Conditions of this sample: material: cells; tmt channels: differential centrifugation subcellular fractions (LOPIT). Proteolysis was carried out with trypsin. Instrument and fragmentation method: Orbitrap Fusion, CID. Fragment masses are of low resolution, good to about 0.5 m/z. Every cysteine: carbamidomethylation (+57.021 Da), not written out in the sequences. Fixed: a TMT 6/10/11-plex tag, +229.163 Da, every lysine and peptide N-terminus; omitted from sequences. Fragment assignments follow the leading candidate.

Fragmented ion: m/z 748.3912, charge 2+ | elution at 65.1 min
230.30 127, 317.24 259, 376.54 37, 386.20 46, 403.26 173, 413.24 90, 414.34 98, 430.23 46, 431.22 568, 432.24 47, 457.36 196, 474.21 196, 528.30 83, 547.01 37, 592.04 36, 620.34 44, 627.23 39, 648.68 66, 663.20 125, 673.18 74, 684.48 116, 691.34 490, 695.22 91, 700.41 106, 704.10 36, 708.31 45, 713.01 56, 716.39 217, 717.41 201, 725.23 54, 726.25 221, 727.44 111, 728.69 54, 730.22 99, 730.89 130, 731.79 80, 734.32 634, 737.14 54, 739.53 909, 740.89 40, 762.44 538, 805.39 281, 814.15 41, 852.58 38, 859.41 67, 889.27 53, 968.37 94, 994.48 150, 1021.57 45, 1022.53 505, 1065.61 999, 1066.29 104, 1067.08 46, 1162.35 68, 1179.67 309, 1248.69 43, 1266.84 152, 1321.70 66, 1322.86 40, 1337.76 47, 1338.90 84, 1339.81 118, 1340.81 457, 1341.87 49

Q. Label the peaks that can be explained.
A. y4 (474.21); y6 (734.32); y7 (805.39); y8 (968.37); y9 (1065.61); y10 (1179.67); b1 (317.24); b2 (431.22); b3 (528.30); b4 (691.34); b5 (762.44); b6 (859.41); b7 (1022.53); b10 (1321.70); y5-NH3 (620.34); y6-H2O (716.39); b2-H2O (413.24); b2-NH3 (414.34); a2 (403.26); a7 (994.48); precursor-H2O^2 (739.53); b2 13C (432.24); b10 13C (1322.86)

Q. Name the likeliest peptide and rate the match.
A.
1. SNPYAPYPTTR, confident